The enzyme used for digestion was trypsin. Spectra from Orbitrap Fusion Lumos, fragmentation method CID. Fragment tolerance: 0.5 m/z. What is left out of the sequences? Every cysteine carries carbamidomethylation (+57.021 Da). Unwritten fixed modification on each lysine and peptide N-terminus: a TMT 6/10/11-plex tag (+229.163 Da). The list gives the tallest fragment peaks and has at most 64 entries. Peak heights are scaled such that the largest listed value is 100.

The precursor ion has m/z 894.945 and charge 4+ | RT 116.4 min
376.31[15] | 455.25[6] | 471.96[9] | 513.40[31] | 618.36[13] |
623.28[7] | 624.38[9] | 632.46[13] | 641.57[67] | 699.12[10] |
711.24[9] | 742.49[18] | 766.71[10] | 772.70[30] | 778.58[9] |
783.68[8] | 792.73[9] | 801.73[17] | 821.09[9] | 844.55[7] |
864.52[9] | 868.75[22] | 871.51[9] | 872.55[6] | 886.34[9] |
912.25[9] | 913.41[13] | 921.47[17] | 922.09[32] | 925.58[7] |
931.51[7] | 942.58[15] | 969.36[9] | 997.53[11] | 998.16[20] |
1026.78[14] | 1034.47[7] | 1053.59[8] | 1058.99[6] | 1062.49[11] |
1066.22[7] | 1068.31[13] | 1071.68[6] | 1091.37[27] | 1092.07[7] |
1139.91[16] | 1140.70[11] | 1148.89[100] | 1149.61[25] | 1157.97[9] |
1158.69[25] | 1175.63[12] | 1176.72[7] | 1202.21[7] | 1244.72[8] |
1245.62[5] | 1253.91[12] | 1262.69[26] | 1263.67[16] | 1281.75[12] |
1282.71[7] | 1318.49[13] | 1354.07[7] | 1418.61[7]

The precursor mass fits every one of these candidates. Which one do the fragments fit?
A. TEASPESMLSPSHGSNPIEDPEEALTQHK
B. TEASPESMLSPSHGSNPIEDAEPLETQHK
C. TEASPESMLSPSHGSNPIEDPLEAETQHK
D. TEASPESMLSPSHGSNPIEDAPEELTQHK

C, that is, TEASPESMLSPSHGSNPIEDPLEAETQHK. Matches among the b and y ions: 31 for A, 33 for B, 38 for C and 31 for D.

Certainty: almost certain
Ions assigned: 376.31 y1, 471.96 y6^2, 513.40 y2, 618.36 b4, 624.38 y3-17, 641.57 y3 or y9^2, 699.12 y10^2, 711.24 y17^3, 742.49 y4, 772.70 y19^3, 792.73 b13^2, 801.73 y20^3, 821.09 b14^2, 844.55 b6, 864.52 b15^2, 868.75 y13^2, 871.51 y5, 872.55 y5 M+1, 921.47 b16^2, 931.51 b7, 942.58 y6, 969.36 y15^2, 997.53 y16^2, 1026.78 b18^2, 1053.59 y7-18, 1062.49 b8, 1066.22 y17^2, 1071.68 y7, 1091.37 b19^2, 1148.89 b20^2, 1175.63 b9, 1176.72 b9 M+1, 1244.72 b22-18^2 or b10-18, 1253.91 b22^2, 1262.69 b10, 1263.67 b10 M+1, 1281.75 y9, 1282.71 y9 M+1, 1318.49 b23^2